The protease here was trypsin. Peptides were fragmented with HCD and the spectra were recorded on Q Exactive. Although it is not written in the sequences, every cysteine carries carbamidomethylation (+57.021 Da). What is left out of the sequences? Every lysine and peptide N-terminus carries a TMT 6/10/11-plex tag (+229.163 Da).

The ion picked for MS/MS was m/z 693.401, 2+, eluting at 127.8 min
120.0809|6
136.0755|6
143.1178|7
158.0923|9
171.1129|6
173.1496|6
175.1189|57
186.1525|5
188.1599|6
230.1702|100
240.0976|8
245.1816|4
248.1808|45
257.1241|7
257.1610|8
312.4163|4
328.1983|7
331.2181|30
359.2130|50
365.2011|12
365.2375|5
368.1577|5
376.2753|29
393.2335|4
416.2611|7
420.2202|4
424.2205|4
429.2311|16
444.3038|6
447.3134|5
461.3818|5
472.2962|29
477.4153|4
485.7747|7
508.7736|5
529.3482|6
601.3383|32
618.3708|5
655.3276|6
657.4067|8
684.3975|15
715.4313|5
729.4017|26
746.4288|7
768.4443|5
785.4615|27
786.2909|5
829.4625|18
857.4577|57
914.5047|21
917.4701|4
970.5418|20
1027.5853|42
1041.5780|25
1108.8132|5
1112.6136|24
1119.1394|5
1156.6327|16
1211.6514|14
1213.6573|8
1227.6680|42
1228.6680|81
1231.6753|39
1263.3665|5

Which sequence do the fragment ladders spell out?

The precursor at m/z 693.401 with charge 2+ has a neutral mass of 1384.787 Da.

Starting from water plus a proton (19.018), the y series reads from the C-terminus:
y1 175.1189: +156.1011 = R
y ion 416.2611: +241.1422 = perhaps L/I + Q (order unknown)
y ion 529.3482: +113.0871 = L/I
y ion 657.4067: +128.0585 = Q
y ion 785.4615: +128.0548 = Q
y ion 914.5047: +129.0432 = E
y ion 1027.5853: +113.0806 = L/I
Going from the last y ion to the whole peptide (MH+): 358.21 = E with the terminal +229.16

The b ladder begins at 1.007 (a proton) and is read from the N-terminus:
b1 359.2130: +358.2057 = E with the terminal +229.16
b2 472.2962: +113.0832 = L/I
b3 601.3383: +129.0421 = E
b4 729.4017: +128.0634 = Q
b5 857.4577: +128.0560 = Q
b6 970.5418: +113.0841 = L/I
b7 1041.5780: +71.0362 = A
b8 1112.6136: +71.0356 = A
The gap from the last b ion to the whole peptide (MH+, less water) is 255.17, which corresponds to perhaps R + V (order unknown)

Across the two ladders, b 1112.6136 to the complement of y 175.1189: 99.07 = V

Peptide match ELEQQLAAVR; calc. mass 1384.788 Da. Note that the steps do not separate L from I.

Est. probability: 99%
Interpreted peaks:
y1	175.12
y4	416.26
y5	529.35
y6	657.41
y7	785.46
y7++	393.23
y8	914.50
y9	1027.59
b1	359.21
b2	472.30
b3	601.34
b4	729.40
b5	857.46
b6	970.54
b7	1041.58
b8	1112.61
y1-NH3	158.09
y2-NH3	257.16
y3-NH3	328.20
a1	331.22
a2	444.30
a5	829.46
precursor-H2O++	684.40
AV-CO internal	143.12
AV internal	171.11
QQ internal	257.12
tag ion	230.17